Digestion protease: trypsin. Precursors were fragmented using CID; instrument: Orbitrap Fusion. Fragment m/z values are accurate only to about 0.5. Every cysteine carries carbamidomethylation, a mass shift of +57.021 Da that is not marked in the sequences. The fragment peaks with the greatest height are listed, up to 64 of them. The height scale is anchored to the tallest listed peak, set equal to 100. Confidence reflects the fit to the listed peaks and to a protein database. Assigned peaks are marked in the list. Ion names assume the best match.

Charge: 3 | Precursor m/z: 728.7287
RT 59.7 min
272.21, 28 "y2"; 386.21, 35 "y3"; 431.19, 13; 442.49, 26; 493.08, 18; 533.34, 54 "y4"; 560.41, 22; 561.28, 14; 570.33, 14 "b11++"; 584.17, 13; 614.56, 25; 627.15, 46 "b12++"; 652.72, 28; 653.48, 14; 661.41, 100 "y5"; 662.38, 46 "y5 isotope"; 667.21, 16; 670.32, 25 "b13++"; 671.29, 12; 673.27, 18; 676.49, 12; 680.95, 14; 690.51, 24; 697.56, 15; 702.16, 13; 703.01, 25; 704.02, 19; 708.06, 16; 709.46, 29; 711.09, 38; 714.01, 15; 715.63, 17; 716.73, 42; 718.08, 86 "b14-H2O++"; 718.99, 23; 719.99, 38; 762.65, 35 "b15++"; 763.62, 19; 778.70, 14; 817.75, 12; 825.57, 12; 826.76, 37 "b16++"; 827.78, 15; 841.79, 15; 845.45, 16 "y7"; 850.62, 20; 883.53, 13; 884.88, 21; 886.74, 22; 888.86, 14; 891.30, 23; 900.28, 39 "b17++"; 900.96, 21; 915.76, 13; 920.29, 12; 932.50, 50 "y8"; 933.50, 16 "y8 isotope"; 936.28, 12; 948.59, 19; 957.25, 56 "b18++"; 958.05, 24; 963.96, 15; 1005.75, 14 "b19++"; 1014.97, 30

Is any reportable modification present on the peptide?
Modifications to report: none.

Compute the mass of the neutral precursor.
2183.164 Da; that is (m/z − 1.00728) times 3.

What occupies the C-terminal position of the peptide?
Arginine, written R.

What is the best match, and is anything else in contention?
ELDKNPQLSGGLSIAQFNPR (0.99)

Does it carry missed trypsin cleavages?
1 in total, after K4.

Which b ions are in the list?
b11, b12, b13, b15, b16, b17, b18 and b19.